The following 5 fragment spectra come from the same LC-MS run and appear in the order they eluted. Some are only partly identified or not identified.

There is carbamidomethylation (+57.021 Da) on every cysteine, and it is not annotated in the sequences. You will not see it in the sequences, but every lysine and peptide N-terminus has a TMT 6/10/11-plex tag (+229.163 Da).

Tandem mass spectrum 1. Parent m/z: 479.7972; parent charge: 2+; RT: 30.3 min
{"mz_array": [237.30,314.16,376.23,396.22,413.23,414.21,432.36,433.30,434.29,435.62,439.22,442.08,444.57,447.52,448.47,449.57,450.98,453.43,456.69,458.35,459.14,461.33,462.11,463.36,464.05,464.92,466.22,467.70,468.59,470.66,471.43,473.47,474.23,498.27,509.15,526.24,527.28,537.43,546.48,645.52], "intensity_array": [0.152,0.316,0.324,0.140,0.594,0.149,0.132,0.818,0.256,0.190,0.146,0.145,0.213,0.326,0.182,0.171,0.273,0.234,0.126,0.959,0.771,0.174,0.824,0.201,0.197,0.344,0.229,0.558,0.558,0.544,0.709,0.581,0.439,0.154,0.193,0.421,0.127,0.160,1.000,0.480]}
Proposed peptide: no reliable match

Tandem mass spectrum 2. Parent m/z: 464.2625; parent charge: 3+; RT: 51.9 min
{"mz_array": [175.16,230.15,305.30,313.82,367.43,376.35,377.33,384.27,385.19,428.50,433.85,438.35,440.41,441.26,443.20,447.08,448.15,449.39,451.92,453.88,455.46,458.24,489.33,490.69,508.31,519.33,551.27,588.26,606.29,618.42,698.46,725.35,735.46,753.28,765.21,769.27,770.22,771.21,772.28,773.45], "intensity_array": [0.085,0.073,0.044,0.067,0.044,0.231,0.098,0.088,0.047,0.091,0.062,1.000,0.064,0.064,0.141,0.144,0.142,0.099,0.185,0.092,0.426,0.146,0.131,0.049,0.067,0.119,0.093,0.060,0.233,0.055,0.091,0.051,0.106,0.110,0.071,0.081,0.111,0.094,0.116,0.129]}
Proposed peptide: DEGSFHLK
Chance of being right: 0.60
Other contenders: -
Fragment matches: y1 (376.35), b6++ (451.92), p-H2O+++ (458.24), y2 (489.33), y4 (773.45), b5 (765.21), y3++ (313.82), b7++ (508.31), b4 (618.42)

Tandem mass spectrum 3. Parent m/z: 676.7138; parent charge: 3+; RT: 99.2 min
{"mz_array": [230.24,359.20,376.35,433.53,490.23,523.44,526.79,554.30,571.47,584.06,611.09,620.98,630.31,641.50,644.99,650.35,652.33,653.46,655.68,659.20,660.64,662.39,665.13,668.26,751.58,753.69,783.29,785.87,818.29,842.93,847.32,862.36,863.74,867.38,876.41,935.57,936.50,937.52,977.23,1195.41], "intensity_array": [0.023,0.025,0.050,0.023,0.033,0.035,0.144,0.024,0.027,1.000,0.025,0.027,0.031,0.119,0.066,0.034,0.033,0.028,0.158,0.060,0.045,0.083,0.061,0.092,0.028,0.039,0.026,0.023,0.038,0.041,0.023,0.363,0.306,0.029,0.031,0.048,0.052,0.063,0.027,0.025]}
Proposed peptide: DYAKDDPLEFK
Chance of being right: 0.85
Other contenders: -
Formula: C85[13C]12H149N16[15N]3O27; Mass error: +0.6 ppm; Cleavages seen: 6 of 10; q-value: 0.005; Protein: Integrin alpha-V (ITGAV, P06756); Position in protein: 109-119; Order taken from the database: D1-K4, P7-L8
Fragment matches: b6++ (584.06), y5 (862.36), b5++ (526.79), b4 (936.50), y1 (376.35), b9++ (753.69), y2 (523.44), y3 (652.33), b2-H2O (490.23), y1-NH3 (359.20)

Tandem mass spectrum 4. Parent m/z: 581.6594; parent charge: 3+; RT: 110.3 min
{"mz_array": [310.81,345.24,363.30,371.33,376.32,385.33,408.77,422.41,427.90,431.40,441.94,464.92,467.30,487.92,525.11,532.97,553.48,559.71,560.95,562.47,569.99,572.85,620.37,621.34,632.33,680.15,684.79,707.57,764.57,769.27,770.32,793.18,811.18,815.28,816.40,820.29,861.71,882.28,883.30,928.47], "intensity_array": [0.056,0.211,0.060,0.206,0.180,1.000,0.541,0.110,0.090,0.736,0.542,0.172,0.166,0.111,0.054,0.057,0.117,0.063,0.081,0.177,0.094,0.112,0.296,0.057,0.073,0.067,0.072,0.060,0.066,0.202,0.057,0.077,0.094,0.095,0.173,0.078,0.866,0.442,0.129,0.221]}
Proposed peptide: no reliable match

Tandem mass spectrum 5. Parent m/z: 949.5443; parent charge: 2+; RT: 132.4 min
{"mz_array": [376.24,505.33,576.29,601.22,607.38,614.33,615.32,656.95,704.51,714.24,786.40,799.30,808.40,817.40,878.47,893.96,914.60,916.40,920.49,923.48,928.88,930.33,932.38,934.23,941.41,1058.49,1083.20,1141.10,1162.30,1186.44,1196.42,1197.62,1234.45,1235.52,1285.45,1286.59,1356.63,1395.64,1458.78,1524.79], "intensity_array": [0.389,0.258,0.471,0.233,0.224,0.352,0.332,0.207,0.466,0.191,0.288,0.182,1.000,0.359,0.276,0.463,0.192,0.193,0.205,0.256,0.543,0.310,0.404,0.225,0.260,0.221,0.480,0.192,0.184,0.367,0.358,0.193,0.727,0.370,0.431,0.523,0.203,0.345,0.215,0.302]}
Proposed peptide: no reliable match

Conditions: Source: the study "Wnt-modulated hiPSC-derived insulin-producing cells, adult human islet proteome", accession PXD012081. Taxon: Homo sapiens. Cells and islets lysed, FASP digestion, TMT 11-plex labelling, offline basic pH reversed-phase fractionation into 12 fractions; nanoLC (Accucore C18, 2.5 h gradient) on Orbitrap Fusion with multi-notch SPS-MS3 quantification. Conditions of this sample: run type: fraction series; material: hiPSC-derived pancreatic endocrine cells and adult pancreatic islets (mixed in TMT pool); extract: basic pH reversed-phase peptide fraction. Protein cleavage by trypsin. Measured on Orbitrap Fusion (CID). Expect fragment mass errors of up to 0.5 m/z.